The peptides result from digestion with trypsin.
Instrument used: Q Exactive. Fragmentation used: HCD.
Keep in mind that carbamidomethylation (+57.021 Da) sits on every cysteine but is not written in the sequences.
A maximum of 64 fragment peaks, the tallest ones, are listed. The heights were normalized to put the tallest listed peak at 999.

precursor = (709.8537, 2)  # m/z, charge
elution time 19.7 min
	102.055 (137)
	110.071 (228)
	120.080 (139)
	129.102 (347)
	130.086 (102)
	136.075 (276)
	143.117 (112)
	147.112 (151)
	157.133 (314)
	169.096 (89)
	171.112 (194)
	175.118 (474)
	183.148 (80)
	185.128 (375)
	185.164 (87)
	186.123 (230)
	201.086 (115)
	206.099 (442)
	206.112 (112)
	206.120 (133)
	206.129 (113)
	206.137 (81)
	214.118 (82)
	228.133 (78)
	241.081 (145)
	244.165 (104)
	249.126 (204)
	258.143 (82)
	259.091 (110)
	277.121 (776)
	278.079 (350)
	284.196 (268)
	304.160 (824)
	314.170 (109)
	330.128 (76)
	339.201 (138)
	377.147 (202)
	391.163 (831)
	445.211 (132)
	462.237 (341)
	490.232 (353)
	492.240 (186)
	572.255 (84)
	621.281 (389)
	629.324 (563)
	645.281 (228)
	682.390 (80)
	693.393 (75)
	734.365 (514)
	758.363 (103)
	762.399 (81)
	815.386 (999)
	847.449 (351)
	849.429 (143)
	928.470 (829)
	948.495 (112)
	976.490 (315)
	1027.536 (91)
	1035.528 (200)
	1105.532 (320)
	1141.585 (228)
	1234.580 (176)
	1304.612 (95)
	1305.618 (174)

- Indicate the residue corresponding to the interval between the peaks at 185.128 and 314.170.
  Here the gap is 129.042, a match for glutamate (E) with its residue mass of 129.043.

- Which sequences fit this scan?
  LAEQ[Deamidated]ELIETSER
How sure: very strong, 99%

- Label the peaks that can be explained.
  102.055 imm(E)
157.133 a2+
175.118 y1+
185.128 b2+
304.160 y2+
314.170 b3+
330.128 internal AEQ[Deamidated]
492.240 y4+
572.255 b5+
621.281 y5+
734.365 y6+
847.449 y7+
976.490 y8+
1105.532 y9+
1234.580 y10+
1305.618 y11+